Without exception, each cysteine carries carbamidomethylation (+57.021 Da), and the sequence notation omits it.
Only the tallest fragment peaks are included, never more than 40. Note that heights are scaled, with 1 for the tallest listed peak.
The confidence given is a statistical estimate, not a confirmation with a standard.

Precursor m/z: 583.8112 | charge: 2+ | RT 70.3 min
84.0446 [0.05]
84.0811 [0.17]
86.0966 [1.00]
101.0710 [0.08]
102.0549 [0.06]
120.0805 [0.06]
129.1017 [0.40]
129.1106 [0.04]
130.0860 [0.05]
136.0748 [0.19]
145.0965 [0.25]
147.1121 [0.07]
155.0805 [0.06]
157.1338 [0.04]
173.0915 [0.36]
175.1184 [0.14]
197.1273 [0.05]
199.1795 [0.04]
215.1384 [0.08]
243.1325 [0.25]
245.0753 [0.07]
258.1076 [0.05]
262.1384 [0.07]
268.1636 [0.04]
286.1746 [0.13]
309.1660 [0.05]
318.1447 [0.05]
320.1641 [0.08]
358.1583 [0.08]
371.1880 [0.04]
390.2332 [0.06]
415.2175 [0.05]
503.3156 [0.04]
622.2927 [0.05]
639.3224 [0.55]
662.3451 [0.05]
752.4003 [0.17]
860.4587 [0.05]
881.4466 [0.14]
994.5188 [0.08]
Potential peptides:
1) TALELPGYFR, probability 0.99
Molecular formula: C55H83N13O15; Calculated mass: 1165.6132 Da; Error: -4.5 ppm; Bonds covered: 5 of 9; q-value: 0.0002; Source protein: Type-2 restriction enzyme PaeR7I (paeR7IR, A0A0K2GCR1); Precursor neutral mass: 1165.608 Da; Order not shown by the fragments: T1-A2, P6-F9
Fragment ions: 86.0966: immonium L/I | 639.3224: y(5) | 173.0915: b(2) | 145.0965: a(2) | 243.1325: internal LE | 136.0748: immonium Y | 752.4003: y(6) | 881.4466: y(7) | 175.1184: y(1) | 286.1746: b(3) | 994.5188: y(8) | 320.1641: y(5)++ | 215.1384: internal LE-CO | 102.0549: immonium E | 120.0805: immonium F | 155.0805: b(2)-H2O | 84.0446: immonium E-H2O | 415.2175: b(4) | 622.2927: y(5)-NH3 | 318.1447: internal PGY | 268.1636: b(3)-H2O

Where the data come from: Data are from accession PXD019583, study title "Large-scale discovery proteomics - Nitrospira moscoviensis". In terms of species, the sample is from Nitrospira moscoviensis. Enzymatic digestion was performed using trypsin. Spectra from Q Exactive.